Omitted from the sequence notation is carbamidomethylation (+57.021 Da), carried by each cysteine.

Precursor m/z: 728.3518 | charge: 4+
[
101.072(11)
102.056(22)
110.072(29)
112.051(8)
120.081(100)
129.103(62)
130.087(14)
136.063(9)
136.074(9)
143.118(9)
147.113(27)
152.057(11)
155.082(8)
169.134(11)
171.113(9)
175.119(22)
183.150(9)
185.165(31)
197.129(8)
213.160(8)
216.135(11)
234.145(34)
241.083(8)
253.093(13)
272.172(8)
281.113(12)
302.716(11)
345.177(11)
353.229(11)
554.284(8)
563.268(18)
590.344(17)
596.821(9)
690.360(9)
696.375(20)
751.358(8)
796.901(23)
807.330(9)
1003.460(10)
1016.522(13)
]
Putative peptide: VLDHAKEEQGLPVRPAS(ph)PVEDAEESK [90%]
PTMs: phosphorylation on S17
Bonds covered: 6 of 25
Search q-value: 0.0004
Protein match: Chitin biosynthesis protein CHS5 (NCU07435, Q7SF18)
Protein positions: 398-423
Precursor neutral mass: 2909.378 Da
Residues the ladder does not order: V1-L2, D3-S17, P18-V19, E20-D21, A22-E24
Annotated peaks: 147.11 y1; 234.15 y2; 563.27 y5; 807.33 y7; 1003.46 y9; 213.16 b2; 129.10 y1-H2O; 130.09 y1-NH3; 216.14 y2-H2O; 345.18 y3-H2O; 796.90 y15-H3PO4^2+; 185.17 a2; 353.23 internal-PVR; 101.07 Q immonium; 102.06 E immonium; 110.07 H immonium

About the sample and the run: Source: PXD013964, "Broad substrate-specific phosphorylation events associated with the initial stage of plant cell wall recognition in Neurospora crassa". Organism(s): Neurospora crassa. Sample conditions: strain: FGSC 2489; genotype: wild type; medium: Vogel's salts, pre-grown on 2% sucrose; treatment: D-glucose; dose: 2 mM; time: 2 minute; extract: IMAC phosphopeptide enrichment. Protease: trypsin. Instrument | Q Exactive.